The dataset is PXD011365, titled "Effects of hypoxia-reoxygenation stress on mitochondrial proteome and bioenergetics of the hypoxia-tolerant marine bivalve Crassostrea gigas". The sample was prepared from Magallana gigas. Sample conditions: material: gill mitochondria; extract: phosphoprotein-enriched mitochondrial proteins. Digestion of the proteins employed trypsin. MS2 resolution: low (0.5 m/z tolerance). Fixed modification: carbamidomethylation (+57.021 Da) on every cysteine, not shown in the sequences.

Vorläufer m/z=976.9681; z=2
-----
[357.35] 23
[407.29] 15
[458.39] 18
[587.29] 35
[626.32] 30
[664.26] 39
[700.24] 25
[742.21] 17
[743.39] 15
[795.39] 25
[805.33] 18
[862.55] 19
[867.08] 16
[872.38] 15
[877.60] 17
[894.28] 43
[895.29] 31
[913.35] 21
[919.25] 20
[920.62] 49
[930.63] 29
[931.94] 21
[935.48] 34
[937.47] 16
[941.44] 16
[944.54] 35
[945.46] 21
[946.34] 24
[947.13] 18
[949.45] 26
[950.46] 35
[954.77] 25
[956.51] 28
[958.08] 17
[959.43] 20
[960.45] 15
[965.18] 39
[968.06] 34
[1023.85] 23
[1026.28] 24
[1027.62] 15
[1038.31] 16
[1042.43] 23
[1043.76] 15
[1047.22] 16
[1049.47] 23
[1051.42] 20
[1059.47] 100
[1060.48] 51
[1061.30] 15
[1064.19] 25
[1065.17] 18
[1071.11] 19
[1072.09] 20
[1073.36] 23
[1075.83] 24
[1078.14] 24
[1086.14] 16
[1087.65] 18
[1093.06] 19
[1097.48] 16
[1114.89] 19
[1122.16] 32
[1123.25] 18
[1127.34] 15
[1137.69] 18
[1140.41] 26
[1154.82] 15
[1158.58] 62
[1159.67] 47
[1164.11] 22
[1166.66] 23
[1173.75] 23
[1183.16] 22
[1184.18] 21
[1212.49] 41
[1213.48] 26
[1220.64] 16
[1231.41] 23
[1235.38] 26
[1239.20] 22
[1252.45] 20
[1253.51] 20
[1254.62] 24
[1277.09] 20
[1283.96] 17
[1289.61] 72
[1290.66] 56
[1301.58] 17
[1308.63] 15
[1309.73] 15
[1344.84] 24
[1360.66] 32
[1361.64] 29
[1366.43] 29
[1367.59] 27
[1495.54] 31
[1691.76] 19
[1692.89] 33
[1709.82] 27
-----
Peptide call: DYQDAAMVDMILETLPK
Est. probability: 0.99
Modifications: none
Molecular formula: C85H137N19O29S2
Mass error: -2.8 ppm
Backbone bonds with an ion: 10 of 16
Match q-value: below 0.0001
Order taken from the database: D1-A5, T14-L15, P16-K17
Assigned peaks: 587.29: y5+ | 700.24: y6+ +L | 944.54: y8+ +MI | 1059.47: y9+ +D | 1158.58: y10+ +V | 1289.61: y11+ +M | 1360.66: y12+ +A | 664.26: b6+ | 894.28: b8+ +MV | 1140.41: b10+ +DM | 1495.54: b13+ +ILE | 1709.82: b15+ +TL | 1235.38: b11-H2O+ | 1691.76: b15-H2O+ | 795.39: y7-H2O+ or b7+ | 968.06: parent-H2O++ | 895.29: b8+ 13C | 945.46: y8+ 13C | 1060.48: y9+ 13C | 1159.67: y10+ 13C | 1290.66: y11+ 13C | 1361.64: y12+ 13C